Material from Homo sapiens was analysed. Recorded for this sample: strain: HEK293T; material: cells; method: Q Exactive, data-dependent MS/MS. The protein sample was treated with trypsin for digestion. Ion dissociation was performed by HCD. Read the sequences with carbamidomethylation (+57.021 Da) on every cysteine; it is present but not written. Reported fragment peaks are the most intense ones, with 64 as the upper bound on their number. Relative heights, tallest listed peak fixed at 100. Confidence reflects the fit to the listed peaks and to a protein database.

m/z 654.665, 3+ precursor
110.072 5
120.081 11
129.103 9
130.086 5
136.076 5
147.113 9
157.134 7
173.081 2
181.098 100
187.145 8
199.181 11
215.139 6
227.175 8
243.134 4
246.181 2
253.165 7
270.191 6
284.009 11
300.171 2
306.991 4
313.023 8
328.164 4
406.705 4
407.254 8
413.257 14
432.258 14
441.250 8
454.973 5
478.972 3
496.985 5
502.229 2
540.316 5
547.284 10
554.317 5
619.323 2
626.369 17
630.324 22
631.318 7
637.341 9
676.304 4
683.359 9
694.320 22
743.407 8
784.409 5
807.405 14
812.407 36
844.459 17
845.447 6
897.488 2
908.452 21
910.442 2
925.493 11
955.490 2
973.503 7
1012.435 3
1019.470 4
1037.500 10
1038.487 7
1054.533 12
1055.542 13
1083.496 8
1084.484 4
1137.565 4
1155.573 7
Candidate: LRHFEELETIM[Oxidation]DREK [99%]
Modifications: oxidation on M11; Molecular formula: C84H136N24O28S; Monoisotopic mass: 1960.9677 Da; Intensity explained: 52%; Cleavages seen: 12 of 14; Protein: SWI/SNF complex subunit SMARCC1 (SMARCC1, Q92922)
Assigned peaks:
* 812.407 = b6
* 630.324 = y5-64
* 694.320 = y5
* 908.452 = y7
* 844.459 = y7-64
* 432.258 = y3
* 807.405 = y6
* 1055.542 = b8 M+1
* 1054.533 = b8
* 120.081 = imm F
* 925.493 = b7
* 547.284 = y4
* 1037.500 = y8
* 683.359 = b5
* 129.103 = y1-18
* 147.113 = y1
* 743.407 = y6-64
* 407.254 = b3
* 973.503 = y8-64
* 253.165 = b2-17
* 1155.573 = b9
* 631.318 = y10-18(2+)
* 270.191 = b2
* 130.086 = y1-17
* 554.317 = b4
* 784.409 = a6
* 110.072 = imm H
* 1137.565 = b9-18
* 676.304 = y5-18
* 406.705 = b6(2+)